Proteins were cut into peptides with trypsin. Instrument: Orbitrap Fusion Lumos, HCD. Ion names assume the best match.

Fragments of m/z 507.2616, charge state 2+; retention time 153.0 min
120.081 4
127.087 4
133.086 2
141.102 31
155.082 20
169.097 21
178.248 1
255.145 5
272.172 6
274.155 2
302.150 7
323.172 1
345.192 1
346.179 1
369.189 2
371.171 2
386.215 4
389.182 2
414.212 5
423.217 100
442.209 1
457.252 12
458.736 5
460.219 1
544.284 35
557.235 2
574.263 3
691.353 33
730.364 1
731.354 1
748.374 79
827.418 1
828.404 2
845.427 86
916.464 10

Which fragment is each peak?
{"y8++": 423.217, "y8+": 845.427, "y7+": 748.374, "y5+": 544.284, "y6+": 691.353, "a2+": 141.102, "b2+": 169.097, "int(PG)": 155.082, "y4+": 457.252, "y9+": 916.464, "int(PGF)": 302.150, "y2+": 272.172, "y9++": 458.736, "y8-H2O++": 414.212, "y2-NH3+": 255.145, "y3+": 386.215, "int(PG-CO)": 127.087, "immonium F": 120.081, "int(PGFSAN)": 574.263, "int(PGFS)": 389.182, "y3-NH3+": 369.189, "y8-NH3+": 828.404, "y7-H2O+": 730.364, "y6++": 346.179, "int(PGFSA)": 460.219, "y8-H2O+": 827.418, "b4+": 323.172, "y7-NH3+": 731.354}

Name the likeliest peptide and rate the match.
#1 PAPGFSANPR (confidence 99%)

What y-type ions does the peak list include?
y2, y3, y4, y5, y6, y7, y8 and y9.

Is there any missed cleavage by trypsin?
Count: 0.